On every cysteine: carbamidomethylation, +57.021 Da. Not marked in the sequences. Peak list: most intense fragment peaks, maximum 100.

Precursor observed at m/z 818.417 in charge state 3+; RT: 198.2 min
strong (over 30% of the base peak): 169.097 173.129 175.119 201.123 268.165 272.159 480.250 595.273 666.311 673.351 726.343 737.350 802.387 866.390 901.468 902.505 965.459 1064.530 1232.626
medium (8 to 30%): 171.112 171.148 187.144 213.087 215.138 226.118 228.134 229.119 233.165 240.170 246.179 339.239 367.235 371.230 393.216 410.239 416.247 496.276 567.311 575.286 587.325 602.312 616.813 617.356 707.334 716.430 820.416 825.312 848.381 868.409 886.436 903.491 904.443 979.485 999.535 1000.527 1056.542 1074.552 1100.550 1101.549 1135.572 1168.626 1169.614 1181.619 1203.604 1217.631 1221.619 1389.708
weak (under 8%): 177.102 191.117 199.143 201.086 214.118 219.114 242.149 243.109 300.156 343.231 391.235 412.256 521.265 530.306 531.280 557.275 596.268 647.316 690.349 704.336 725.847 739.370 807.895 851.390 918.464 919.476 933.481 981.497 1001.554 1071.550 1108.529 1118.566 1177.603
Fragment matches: PA internal at 169.097, AV internal at 171.112, VV-CO internal at 171.148, a2 at 173.129, TL-CO internal at 187.144, VV internal at 199.143, EA internal at 201.086, b2 at 201.123, TL internal at 215.138, AVG internal at 228.134, VE internal at 229.119, y2 at 246.179, PAV internal at 268.165, b3 at 272.159, VEA internal at 300.156, a4 at 343.231, PAVV internal at 367.235, b4 at 371.230, y3 at 393.216, b5-H2O at 410.239, y4-CH4SO at 416.247, y4 at 480.250, PAVVE internal at 496.276, y5-CH4SO at 531.280, b6-H2O at 557.275, PAVVEA internal at 567.311, b6 at 575.286, y5 at 595.273, y6-CH4SO at 602.312, y12++ at 616.813, y6 at 666.311, y7-CH4SO at 673.351, y13++ at 690.349, y7 at 737.350, y8-H2O at 848.381, y8 at 866.390, b9-H2O at 886.436, y9-CH4SO at 901.468, b9 at 904.443, y9 at 965.459, y10-CH4SO at 1000.527, b11-H2O at 1056.542, y10 at 1064.530, b11 at 1074.552, y11 at 1135.572, y12-CH4SO at 1168.626, b12-H2O at 1203.604, b12 at 1221.619, y12 at 1232.626, b14 at 1389.708
Interpretation: SIAVGM[Oxidation]VETLGFPAVVEAADSM[Oxidation]VK
Match confidence: 99%
Alternatives: none close
Mods: oxidation on M6 and oxidation on M22
Theoretical neutral mass: 2452.2229 Da
Share of listed intensity explained: 70%
Bond coverage: 17 of 23
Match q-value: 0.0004
Residues whose order the peaks leave open: S1-I2, G5-M6, V7-T9, L10-G11, V23-K24

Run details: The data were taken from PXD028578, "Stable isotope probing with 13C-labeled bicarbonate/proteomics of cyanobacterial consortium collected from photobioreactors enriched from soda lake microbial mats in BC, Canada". Organism of origin: Phormidium sp. OSCR. Recorded for this sample: material: cell pellet; treatment: 13C-bicarbonate (2% 13C); setting: stirred photobioreactor, 16:8 h light:dark. enzyme=trypsin. Instrument and fragmentation method: Q Exactive, HCD.